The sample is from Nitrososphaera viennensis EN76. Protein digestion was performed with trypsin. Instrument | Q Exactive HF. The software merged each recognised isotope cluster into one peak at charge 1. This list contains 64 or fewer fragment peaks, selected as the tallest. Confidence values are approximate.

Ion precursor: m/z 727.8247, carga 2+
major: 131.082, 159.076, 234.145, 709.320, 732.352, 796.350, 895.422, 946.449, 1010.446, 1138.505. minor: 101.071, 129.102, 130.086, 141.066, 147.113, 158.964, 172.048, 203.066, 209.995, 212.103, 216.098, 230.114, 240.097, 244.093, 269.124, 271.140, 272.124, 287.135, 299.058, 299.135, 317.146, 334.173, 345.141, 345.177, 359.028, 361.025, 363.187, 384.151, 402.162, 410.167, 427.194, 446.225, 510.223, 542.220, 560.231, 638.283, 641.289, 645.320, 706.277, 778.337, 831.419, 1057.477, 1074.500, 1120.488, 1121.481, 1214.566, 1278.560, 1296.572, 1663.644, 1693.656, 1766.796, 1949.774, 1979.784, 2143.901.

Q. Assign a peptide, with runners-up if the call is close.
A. SAGTQDVSAQM[Oxidation]ESK
Estimated confidence: secure, 99%

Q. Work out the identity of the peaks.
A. [(796.350, "y7"), (1010.446, "y9"), (732.352, "y7-CH4SO"), (159.076, "b2"), (895.422, "y8"), (131.082, "a2"), (709.320, "y6"), (1138.505, "y10"), (946.449, "y9-CH4SO"), (234.145, "y2"), (216.098, "b3"), (1278.560, "y12-H2O"), (510.223, "y4"), (1121.481, "y10-NH3"), (299.135, "b4-H2O"), (101.071, "imm(Q)"), (317.146, "b4"), (402.162, "internal GTQD"), (831.419, "y8-CH4SO"), (1120.488, "y10-H2O"), (638.283, "y5"), (269.124, "internal GTQ-H2O"), (645.320, "y6-CH4SO"), (147.113, "y1"), (542.220, "b6-H2O"), (230.114, "internal TQ"), (641.289, "b7-H2O"), (363.187, "y3"), (244.093, "internal QD"), (1074.500, "y10-CH4SO"), (427.194, "b5-H2O"), (345.177, "y3-H2O"), (141.066, "b2-H2O"), (287.135, "internal GTQ"), (129.102, "y1-H2O"), (345.141, "internal TQD"), (446.225, "y4-CH4SO"), (1296.572, "y12"), (560.231, "b6"), (778.337, "y7-H2O"), (130.086, "y1-NH3"), (212.103, "internal TQ-H2O")]

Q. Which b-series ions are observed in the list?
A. b2, b3, b4 and b6.

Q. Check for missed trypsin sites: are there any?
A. None were missed.

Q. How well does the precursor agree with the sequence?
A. Calc. m/z 727.8250, error -0.4 ppm.